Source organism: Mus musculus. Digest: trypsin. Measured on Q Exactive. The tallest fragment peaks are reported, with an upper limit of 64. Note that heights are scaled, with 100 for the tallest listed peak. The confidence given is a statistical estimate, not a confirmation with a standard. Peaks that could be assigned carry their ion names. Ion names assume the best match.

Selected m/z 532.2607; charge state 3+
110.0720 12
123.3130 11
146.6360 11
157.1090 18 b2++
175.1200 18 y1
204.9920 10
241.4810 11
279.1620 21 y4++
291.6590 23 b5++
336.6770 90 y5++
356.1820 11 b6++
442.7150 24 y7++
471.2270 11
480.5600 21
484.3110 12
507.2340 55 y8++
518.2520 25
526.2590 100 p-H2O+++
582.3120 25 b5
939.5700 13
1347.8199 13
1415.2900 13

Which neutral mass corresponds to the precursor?
The value is 1593.760 Da, the product of (m/z − 1.00728) and 3.

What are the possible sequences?
1. RRPGDEPDDRPER, firm

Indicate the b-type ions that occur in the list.
b2, b5 and b6.